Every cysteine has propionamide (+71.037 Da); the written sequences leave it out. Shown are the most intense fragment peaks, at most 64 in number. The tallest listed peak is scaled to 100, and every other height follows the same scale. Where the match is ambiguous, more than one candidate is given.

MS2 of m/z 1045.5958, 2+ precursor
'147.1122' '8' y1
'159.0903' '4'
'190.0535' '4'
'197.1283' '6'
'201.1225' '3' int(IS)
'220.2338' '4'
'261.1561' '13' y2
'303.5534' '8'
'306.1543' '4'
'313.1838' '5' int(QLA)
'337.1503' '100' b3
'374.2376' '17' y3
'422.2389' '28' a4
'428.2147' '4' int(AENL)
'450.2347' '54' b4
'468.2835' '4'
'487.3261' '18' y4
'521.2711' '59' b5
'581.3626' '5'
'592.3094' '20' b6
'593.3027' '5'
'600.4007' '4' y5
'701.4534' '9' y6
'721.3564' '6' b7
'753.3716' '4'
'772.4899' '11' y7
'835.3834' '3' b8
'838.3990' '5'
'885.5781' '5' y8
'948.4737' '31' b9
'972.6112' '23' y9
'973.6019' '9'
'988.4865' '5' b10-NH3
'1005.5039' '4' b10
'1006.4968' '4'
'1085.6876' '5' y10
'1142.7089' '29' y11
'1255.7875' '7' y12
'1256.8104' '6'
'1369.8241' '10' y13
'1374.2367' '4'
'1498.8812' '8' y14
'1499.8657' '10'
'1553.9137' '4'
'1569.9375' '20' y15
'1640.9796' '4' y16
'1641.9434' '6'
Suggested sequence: (-17.03)-QPQLAAENLGISLATLLLNK
Probability: 0.99
Other possibilities: none
Modified residues: cyclisation to pyroglutamate on the N-terminus | Theoretical neutral mass: 2089.1783 Da | Explained intensity: 84% | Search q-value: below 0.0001 | Source protein: Porphobilinogen deaminase (HMBS, Q2KIN5) | Location: 326-345 | Neutral mass: 2089.177 Da | Residues whose order the peaks leave open: Q1-Q3

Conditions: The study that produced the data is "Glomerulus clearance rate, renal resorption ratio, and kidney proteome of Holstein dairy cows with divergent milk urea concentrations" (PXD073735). The sample was taken from Bos taurus. Recorded for this sample: strain: German Holstein; material: kidney cortex and medulla; medium: total mixed ration, 15% crude protein. Enzyme used for proteolysis: trypsin. Acquisition was done on Q Exactive HF.